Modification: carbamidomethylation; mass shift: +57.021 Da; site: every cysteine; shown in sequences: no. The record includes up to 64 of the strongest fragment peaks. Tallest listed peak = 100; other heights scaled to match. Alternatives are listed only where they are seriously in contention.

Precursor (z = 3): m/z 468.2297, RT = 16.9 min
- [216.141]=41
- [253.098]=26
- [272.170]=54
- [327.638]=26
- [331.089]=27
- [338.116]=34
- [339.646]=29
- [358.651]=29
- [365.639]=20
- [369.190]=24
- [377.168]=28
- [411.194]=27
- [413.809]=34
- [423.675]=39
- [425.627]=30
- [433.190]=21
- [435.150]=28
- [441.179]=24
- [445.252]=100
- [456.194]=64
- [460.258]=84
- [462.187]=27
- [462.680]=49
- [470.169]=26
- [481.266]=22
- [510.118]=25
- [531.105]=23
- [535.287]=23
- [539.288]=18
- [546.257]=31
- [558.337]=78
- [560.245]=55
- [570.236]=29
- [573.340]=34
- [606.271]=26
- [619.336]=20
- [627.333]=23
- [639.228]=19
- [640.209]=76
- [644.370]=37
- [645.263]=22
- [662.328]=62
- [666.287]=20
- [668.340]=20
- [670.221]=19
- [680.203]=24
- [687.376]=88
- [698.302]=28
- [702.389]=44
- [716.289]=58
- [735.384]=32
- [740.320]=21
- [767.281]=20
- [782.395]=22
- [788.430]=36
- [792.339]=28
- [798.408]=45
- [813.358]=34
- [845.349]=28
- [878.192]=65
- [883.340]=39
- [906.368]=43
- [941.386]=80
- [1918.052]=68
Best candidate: GHETYQEINGVR [90%]
Elemental formula: C59H91N19O21 | Calculated mass: 1401.6637 Da | Error: +2.5 ppm | Share of listed intensity explained: 25% | Cleavages seen: 3 of 11 | Observed mass: 1401.667 Da
Peak labels: 445.252 (y4+), 687.376 (y6+), 941.386 (b8-NH3+), 558.337 (y5+), 716.289 (b6+), 798.408 (y7-NH3+), 570.236 (b5-H2O+), 358.651 (b6++), 845.349 (b7+), 698.302 (b6-H2O+), 606.271 (b11-NH3++)

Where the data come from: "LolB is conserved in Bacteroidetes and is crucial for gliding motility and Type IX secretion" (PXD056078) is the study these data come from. Sample organism: Flavobacterium johnsoniae. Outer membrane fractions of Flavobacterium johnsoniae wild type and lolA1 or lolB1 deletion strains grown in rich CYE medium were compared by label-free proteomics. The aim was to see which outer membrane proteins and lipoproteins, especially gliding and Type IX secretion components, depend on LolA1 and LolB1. The proteins underwent trypsin digestion. The instrument was timsTOF Pro.